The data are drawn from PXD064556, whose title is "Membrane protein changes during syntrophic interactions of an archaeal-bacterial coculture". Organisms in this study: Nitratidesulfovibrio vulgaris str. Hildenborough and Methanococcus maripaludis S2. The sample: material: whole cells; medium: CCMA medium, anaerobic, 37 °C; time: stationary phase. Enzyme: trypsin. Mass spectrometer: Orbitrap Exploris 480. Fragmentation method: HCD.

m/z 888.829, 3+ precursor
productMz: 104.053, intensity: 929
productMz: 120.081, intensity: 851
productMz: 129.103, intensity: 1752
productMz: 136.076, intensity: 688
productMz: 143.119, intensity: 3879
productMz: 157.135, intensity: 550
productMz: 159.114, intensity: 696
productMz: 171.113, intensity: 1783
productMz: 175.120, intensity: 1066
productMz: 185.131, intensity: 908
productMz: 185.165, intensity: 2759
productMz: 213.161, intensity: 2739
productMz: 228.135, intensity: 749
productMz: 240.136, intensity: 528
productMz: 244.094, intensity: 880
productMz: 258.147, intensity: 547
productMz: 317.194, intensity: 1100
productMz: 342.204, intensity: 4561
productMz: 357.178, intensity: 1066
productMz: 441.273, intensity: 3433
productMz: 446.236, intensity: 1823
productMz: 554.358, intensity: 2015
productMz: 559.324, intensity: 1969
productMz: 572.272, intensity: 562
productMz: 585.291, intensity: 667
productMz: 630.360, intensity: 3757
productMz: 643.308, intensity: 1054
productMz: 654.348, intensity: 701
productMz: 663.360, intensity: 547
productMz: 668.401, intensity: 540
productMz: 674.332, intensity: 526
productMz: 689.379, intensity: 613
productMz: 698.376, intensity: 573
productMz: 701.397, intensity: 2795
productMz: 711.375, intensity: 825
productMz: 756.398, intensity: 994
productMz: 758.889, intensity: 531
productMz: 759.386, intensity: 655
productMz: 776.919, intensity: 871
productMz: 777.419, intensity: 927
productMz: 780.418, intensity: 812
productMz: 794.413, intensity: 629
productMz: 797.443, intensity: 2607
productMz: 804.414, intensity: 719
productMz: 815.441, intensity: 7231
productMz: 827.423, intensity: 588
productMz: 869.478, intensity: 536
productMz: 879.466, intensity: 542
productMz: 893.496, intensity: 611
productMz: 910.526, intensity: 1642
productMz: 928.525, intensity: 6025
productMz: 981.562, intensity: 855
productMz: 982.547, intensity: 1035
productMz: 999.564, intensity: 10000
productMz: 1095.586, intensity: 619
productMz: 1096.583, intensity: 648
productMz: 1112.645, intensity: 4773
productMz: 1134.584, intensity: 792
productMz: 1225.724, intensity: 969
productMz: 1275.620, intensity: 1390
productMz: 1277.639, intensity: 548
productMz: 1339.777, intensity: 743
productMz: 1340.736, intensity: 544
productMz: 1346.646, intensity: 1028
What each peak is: {"y1+": 175.120, "y3+": 317.194, "y4+": 446.236, "y5+": 559.324, "y6+": 630.360, "y7+": 701.397, "y8+": 815.441, "y9+": 928.525, "y10+": 999.564, "y11+": 1112.645, "y12+": 1225.724, "y13+": 1339.777, "b2+": 213.161, "b3+": 342.204, "b4+": 441.273, "b5+": 554.358, "b6+": 668.401, "b7+": 797.443, "b8+": 910.526, "b9+": 981.562, "b10+": 1096.583, "b7-NH3+": 780.418, "b8-NH3+": 893.496, "a2+": 185.165, "internal IN": 228.135, "internal NE": 244.094, "internal INE": 357.178}
First choice: VIEVINEIADQTNLLALNAAIEAAR
Certainty: very strong
Calculated mass: 2663.4494 Da
Matched intensity: 68%
Bonds covered: 21 of 24
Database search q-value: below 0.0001
Taxon: Nitratidesulfovibrio vulgaris
Precursor neutral mass: 2663.465 Da